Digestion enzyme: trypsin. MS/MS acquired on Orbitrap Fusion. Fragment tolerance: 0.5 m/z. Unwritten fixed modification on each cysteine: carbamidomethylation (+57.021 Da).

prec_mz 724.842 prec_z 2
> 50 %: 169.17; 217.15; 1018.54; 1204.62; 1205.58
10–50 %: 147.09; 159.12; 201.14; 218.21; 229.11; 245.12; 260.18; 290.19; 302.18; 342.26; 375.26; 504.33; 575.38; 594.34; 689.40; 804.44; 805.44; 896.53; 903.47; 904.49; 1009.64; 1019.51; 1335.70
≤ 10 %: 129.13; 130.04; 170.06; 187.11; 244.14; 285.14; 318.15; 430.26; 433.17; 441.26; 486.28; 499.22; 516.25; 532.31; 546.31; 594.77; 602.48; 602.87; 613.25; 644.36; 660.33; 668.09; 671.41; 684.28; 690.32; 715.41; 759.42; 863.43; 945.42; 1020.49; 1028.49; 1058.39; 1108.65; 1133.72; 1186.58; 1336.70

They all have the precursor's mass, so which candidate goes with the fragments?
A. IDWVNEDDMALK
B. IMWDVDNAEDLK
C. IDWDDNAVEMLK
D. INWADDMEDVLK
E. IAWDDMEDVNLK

B, which is IMWDVDNAEDLK. In terms of matched b and y ions, the counts are 5 for A, 16 for B, 9 for C, 6 for D and 5 for E.

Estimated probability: 0.99
Assignments:
  129.13 y1-H2O
  147.09 y1
  159.12 imm. W
  217.15 a2
  245.12 b2
  260.18 y2
  375.26 y3
  486.28 y4-H2O
  504.33 y4
  546.31 b4
  575.38 y5
  602.87 y10^2
  671.41 y6-H2O
  689.40 y6
  690.32 y6 iso1
  804.44 y7
  805.44 y7 iso1
  903.47 y8
  904.49 y8 iso1
  945.42 b8
  1018.54 y9
  1019.51 y9 iso1
  1186.58 y10-H2O
  1204.62 y10
  1205.58 y10 iso1
  1335.70 y11
  1336.70 y11 iso1